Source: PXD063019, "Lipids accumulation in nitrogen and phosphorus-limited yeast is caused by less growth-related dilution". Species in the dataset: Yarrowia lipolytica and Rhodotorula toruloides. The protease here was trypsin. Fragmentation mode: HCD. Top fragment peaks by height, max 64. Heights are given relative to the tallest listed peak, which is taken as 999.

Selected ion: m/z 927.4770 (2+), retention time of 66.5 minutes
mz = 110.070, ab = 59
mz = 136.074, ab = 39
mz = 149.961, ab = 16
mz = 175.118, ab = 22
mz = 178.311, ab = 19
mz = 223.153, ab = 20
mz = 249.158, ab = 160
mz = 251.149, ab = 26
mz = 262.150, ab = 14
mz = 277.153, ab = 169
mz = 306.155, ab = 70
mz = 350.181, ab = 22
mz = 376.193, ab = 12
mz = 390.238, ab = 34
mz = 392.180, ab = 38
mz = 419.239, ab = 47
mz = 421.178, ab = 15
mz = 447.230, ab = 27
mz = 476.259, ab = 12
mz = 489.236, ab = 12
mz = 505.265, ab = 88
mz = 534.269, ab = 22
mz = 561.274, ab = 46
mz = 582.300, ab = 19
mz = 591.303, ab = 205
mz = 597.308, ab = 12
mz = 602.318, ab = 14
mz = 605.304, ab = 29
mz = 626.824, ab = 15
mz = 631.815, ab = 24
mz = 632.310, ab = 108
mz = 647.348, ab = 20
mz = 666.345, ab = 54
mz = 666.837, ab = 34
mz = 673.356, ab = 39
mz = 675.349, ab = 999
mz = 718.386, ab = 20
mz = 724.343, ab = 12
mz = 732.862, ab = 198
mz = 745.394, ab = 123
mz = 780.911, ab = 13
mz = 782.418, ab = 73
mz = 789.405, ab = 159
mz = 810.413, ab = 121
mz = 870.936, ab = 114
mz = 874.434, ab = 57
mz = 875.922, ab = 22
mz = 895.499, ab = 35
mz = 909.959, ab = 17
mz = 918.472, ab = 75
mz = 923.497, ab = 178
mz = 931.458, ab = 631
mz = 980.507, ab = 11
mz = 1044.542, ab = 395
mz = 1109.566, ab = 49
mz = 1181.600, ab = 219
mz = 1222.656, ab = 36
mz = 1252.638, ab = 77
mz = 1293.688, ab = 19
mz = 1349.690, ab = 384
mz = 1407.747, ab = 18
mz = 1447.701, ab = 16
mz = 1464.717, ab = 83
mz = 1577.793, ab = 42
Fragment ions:
- y1, 175.118
- y2, 262.150
- y3, 376.193
- y4, 447.230
- y5, 561.274
- y6, 632.310
- y7, 745.394
- y8, 874.434
- y9, 931.458
- y10, 1044.542
- y11, 1181.600
- y11++, 591.303
- y12, 1252.638
- y12++, 626.824
- y13, 1349.690
- y13++, 675.349
- y14, 1464.717
- y14++, 732.862
- y15, 1577.793
- y15++, 789.405
- y16++, 870.936
- b2, 277.153
- b3, 390.238
- b4, 505.265
- b5, 602.318
- b6, 673.356
- b7, 810.413
- b8, 923.497
- b10, 1109.566
- b11, 1222.656
- b12, 1293.688
- b12++, 647.348
- y11-H2O++, 582.300
- y13-H2O++, 666.345
- y13-NH3++, 666.837
- y14-NH3, 1447.701
- y14-NH3++, 724.343
- a2, 249.158
- a7, 782.418
- a8, 895.499
- prec-H2O++, 918.472
- internal HL-CO, 223.153
- internal HL, 251.149
- internal PAH, 306.155
- internal YLD, 392.180
- internal PAHL, 419.239
- internal PAHLG, 476.259
- internal YLDP, 489.236
- internal PAHLGE, 605.304
- imm. H, 110.070
- imm. Y, 136.074
Rank 1: IYLDPAHLGEIANANSR
Confidence: 99%
Chemical formula: C81H128N24O26; Monoisotopic mass: 1852.9432 Da; Observed mass: 1852.939 Da; Residues the ladder does not order: none